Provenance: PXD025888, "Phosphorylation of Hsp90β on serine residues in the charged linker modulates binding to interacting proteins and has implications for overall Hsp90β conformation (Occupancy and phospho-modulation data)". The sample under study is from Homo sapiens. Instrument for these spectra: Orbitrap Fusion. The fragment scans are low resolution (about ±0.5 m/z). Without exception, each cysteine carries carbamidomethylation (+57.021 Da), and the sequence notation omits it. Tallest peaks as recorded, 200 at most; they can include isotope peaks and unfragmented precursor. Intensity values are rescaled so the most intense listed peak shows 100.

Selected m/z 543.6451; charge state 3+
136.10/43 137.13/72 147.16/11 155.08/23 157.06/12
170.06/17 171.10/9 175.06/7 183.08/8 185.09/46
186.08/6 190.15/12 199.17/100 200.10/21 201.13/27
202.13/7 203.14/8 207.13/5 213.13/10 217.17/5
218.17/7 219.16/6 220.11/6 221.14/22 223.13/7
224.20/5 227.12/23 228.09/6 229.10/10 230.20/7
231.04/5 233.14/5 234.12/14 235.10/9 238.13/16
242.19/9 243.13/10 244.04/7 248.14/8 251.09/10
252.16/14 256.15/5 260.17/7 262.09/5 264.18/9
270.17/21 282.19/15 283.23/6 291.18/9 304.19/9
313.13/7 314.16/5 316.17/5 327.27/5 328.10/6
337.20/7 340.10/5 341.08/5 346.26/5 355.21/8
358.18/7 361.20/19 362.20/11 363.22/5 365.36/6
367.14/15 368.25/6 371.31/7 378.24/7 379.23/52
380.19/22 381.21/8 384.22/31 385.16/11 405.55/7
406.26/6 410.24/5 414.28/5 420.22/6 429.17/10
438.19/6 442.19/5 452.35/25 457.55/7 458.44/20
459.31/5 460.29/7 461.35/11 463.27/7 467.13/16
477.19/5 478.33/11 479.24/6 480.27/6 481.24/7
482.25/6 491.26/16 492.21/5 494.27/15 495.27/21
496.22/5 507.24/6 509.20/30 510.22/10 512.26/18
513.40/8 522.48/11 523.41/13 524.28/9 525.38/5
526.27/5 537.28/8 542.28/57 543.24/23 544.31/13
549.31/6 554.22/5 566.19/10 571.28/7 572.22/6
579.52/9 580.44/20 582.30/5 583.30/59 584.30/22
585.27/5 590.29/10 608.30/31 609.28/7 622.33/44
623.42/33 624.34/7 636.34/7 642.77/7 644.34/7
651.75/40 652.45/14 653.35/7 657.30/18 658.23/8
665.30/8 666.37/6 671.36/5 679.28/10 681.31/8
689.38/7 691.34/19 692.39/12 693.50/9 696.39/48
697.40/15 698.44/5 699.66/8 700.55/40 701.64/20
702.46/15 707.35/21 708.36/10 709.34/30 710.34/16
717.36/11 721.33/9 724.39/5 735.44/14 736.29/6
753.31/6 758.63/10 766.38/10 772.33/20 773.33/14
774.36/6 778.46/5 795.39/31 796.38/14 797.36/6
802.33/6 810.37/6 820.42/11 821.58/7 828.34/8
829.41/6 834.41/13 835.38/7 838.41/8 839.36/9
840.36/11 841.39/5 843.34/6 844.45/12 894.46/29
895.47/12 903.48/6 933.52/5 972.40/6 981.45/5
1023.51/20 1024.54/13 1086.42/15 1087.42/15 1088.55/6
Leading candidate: IIAGDK(+8)EVVIAQNDK(+8)
Estimated confidence: 0.99
Also possible: nothing close
Mods: a heavy SILAC label on K6 and a heavy SILAC label on K15 | Calculated monoisotopic mass: 1627.9116 Da | Precursor error: +1.2 ppm | Matched intensity: 27% | Bonds covered: 12 of 14 | Protein match: Protein transport protein Sec31A (SEC31A, O94979) | Residues: 106-120 | Observed mass: 1627.913 Da | Stretches of unproven order: A3-G4, N13-D14
Peak identities:
ion	m/z
y1-H2O	137.13
y1	155.08
a2	199.17
b2	227.12
y2 or a3	270.17
b4-H2O	337.20
b4	355.21
y3-NH3	367.14
y3	384.22
y3 isotope	385.16
y4	512.26
y4 isotope	513.40
y5-NH3	566.19
y10++	580.44
y5	583.30
y5 isotope	584.30
y6-NH3	679.28
y6	696.39
y6 isotope	697.40
b7	735.44
b7 isotope	736.29
y14++	758.63
y7	795.39
y7 isotope	796.38
b8	834.41
b8 isotope	835.38
y8	894.46
y8 isotope	895.47
b9	933.52
y9	1023.51
y9 isotope	1024.54